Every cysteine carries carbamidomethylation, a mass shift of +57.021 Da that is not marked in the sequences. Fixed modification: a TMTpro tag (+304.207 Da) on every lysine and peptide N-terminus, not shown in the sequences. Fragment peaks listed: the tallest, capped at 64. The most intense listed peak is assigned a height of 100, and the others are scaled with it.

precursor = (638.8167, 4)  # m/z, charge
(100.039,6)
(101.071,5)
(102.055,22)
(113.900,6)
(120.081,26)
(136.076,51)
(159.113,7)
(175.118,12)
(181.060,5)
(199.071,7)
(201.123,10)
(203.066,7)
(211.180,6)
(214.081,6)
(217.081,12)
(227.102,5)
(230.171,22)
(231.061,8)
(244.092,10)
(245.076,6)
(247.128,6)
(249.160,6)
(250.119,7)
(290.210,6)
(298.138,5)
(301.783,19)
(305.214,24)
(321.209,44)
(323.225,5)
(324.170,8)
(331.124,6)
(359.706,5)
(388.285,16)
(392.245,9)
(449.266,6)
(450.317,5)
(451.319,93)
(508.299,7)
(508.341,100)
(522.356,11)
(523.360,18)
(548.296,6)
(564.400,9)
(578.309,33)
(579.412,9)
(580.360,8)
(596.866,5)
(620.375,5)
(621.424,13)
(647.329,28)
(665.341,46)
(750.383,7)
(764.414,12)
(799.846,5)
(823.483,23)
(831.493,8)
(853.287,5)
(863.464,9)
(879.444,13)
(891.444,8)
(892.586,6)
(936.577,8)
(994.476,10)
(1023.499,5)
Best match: SGESVDDESENYLSDLGK
Confidence in the match: 0.99
Mods: only the fixed ones
Intensity explained: 59%
Bond coverage: 11 of 17
Neutral mass: 2551.238 Da
Residues whose order the peaks leave open: D7-Y12, S14-D15
Identified fragments:
451.32,y1
508.34,y2
621.42,y3
823.48,y5
936.58,y6
392.25,b1
449.27,b2
578.31,b3
665.34,b4
764.41,b5
879.44,b6
647.33,b4-H2O
199.07,internal ES-H2O
201.12,internal LS
203.07,internal SD
217.08,internal ES
231.06,internal DD
244.09,internal EN
245.08,internal DE
331.12,internal SEN
102.06,imm(E)
136.08,imm(Y)
305.21,tag ion

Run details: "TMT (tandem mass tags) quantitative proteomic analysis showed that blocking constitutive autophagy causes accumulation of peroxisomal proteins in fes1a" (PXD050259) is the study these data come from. The biological source of the sample is Arabidopsis thaliana. Sample details: material: seedlings; medium: MS solid medium. Digested with trypsin. Fragmentation was carried out by HCD, with Q Exactive HF as the instrument.